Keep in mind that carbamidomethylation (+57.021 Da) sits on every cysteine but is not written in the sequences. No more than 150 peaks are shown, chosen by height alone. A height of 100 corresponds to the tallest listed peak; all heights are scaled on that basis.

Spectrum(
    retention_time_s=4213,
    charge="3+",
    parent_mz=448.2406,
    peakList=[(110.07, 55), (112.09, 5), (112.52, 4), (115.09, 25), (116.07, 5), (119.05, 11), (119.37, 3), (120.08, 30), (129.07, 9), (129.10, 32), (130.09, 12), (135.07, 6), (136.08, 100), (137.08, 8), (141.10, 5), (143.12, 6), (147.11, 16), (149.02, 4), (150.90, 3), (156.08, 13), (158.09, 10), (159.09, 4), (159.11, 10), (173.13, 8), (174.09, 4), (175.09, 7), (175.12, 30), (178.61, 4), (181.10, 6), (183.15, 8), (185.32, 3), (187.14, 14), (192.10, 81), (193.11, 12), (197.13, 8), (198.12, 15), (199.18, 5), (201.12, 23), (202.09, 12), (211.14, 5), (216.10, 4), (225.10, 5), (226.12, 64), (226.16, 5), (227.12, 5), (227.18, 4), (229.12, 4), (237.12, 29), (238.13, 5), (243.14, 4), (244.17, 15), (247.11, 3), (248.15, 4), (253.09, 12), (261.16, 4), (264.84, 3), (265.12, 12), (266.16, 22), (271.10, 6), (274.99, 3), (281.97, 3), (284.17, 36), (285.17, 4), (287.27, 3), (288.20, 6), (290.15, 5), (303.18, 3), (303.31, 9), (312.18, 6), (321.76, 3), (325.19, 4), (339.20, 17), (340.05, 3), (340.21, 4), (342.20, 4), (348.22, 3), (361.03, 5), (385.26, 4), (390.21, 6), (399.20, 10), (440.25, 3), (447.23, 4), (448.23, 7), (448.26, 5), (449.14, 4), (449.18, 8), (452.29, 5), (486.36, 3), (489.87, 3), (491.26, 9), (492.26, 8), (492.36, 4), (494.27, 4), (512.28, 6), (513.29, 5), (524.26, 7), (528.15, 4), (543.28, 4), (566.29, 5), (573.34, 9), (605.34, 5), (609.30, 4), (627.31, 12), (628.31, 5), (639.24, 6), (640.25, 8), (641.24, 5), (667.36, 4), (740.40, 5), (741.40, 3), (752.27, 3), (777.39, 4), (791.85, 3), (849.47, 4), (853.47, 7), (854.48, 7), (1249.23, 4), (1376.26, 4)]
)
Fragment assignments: imm. H (110.07) | y1-H2O (129.10) | y1-NH3 (130.09) | imm. Y (136.08) | imm. Y 13C (137.08) | y1 (147.11) | a2 (237.12) | a2 13C (238.13) | b2-H2O (247.11) | b2 (265.12) | y2-H2O (266.16) | y2 (284.17) | y2 13C (285.17) | int PQL (339.20) | int PQL 13C (340.21) | int LID (342.20) | y3 (399.20) | int TPQL (440.25) | int PQLI (452.29) | y4-H2O (494.27) | y4 (512.28) | y5-H2O (609.30) | y5 (627.31) | y5 13C (628.31) | y6 (740.40) | y6 13C (741.40) | y7 (853.47) | y7 13C (854.48)
Candidate peptides:
  YTPQLIDLDHK (prob. 99%)
Modified residues: none
Molecular formula: C61H95N15O19
Monoisotopic mass: 1341.6929 Da
Mass error: +5.3 ppm
Share of listed intensity explained: 37%
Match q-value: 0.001
From protein: Intraflagellar transport protein 46 homolog (Ift46, Q9DB07)
Position in protein: 85-95
Measured neutral mass: 1341.700 Da
Order not fixed by the main ion series: Y1-T2, P3-Q4

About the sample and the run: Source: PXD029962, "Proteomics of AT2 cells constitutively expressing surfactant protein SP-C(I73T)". Organism: Mus musculus. Recorded for this sample: strain: C57BL/6J; material: isolated lung alveolar type 2 cells; genotype: Sftpc I73T knock-in (I73T/CreERT). The digest was prepared with trypsin. Instrument: Q Exactive HF (fragmentation by HCD).